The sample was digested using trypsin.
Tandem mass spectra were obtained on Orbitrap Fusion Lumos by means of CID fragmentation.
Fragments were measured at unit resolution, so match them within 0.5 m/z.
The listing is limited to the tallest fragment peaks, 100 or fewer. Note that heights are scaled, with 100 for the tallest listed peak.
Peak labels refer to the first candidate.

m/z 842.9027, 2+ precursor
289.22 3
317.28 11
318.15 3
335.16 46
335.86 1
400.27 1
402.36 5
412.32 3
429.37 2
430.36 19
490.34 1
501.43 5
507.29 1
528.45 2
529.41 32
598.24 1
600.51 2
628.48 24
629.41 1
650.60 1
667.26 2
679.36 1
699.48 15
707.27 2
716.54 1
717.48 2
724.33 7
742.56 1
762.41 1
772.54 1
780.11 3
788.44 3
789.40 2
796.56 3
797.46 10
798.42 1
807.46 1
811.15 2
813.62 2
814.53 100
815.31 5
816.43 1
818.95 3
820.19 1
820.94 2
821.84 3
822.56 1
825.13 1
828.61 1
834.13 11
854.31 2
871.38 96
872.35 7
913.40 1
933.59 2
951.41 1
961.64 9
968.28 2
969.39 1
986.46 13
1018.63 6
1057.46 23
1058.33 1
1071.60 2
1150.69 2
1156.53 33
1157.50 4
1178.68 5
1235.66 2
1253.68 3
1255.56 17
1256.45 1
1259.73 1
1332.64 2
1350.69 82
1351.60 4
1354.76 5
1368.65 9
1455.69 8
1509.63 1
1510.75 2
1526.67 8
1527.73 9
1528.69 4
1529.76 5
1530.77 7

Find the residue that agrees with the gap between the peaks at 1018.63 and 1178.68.
The difference is 160.05, which corresponds to cysteine (C) with carbamidomethylation, residue mass 160.03.

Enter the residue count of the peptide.
13 residues.

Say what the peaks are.
335.16 is y2 +C(cam)R, 507.29 is y4 +GD, 667.26 is y5 +C(cam), 724.33 is y6 +G, 871.38 is y7 +F, 986.46 is y8 +D, 1057.46 is y9 +A, 1156.53 is y10 +V, 1255.56 is y11 +V, 1368.65 is y12 +L, 317.28 is b1 +(tmt)-S, 430.36 is b2 +L, 529.41 is b3 +V, 628.48 is b4 +V, 699.48 is b5 +A, 814.53 is b6 +D, 961.64 is b7 +F, 1018.63 is b8 +G, 1178.68 is b9 +C(cam), 1235.66 is b10 +G, 1350.69 is b11 +D, 1510.75 is b12 +C(cam), 707.27 is y6-NH3, 854.31 is y7-NH3, 412.32 is b2-H2O, 796.56 is b6-H2O, 1332.64 is b11-H2O, 289.22 is a1, 402.36 is a2, 501.43 is a3, 600.51 is a4, 834.13 is p-H2O++, 629.41 is b4 13C, 872.35 is y7 13C, 1058.33 is y9 13C, 1157.50 is y10 13C, 1256.45 is y11 13C

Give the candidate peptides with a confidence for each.
(tmt)-SLVVADFGC(cam)GDC(cam)R (almost certain, 99%)

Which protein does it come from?
Ribosomal RNA-processing protein 8 (RRP8, O43159), residues 309 to 321.